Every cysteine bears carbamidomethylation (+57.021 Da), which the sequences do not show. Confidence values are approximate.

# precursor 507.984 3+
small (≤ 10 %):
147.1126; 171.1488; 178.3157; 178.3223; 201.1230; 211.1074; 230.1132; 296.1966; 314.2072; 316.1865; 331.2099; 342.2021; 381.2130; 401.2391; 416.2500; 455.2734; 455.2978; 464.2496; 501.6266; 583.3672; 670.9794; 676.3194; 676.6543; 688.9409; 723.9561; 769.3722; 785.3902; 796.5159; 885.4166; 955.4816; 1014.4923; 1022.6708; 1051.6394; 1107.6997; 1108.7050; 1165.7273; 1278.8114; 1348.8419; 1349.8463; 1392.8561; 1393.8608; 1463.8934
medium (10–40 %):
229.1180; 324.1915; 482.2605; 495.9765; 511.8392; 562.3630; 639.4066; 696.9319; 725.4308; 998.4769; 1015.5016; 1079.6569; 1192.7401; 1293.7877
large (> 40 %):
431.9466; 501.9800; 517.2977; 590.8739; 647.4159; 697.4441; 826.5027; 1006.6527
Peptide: EVIGTLPVRPLTVK (prob. 75%); or EVLGTLPVRPLTVK (prob. 25%)
Marked peaks for the leading candidate: 147.1126 -> y1 | 455.2978 -> y8++ | 1022.6708 -> y9 | 511.8392 -> y9++ | 562.3630 -> y10++ | 590.8739 -> y11++ | 647.4159 -> y12++ | 431.9466 -> y12+++ | 331.2099 -> z3 | 697.4441 -> z6 | 796.5159 -> z7 | 1006.6527 -> z9 | 1107.6997 -> z10 | 639.4066 -> z12++ | 688.9409 -> z13++ | 229.1180 -> b2 | 342.2021 -> b3 | 416.2500 -> c4 | 517.2977 -> c5 | 826.5027 -> c8 | 1079.6569 -> c10 | 1192.7401 -> c11 | 1293.7877 -> c12 | 1392.8561 -> c13 | 696.9319 -> c13++ | 1108.7050 -> z10+H | 1165.7273 -> z11+H | 1278.8114 -> z12+H | 211.1074 -> b2-H2O | 324.1915 -> b3-H2O | 381.2130 -> b4-H2O | 482.2605 -> b5-H2O | 201.1230 -> a2 | 314.2072 -> a3 | 501.9800 -> precursor-H2O+++ | 1393.8608 -> c13 M+1

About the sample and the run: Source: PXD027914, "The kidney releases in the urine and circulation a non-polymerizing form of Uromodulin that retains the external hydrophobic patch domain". Immunoprecipitation with anti-THP+EHP antibody; urea denaturation, TCEP reduction, chloroacetamide alkylation, PNGase F deglycosylation, trypsin/LysC or chymotrypsin digestion, C18 cleanup; Orbitrap Fusion Lumos (CID or EThcD) or Exploris 480 with FAIMS. The sample: organism: Homo sapiens; method: Orbitrap Fusion Lumos, trypsin digest, EThcD. Digestion of the proteins employed trypsin. MS2 fragmentation method: EThcD.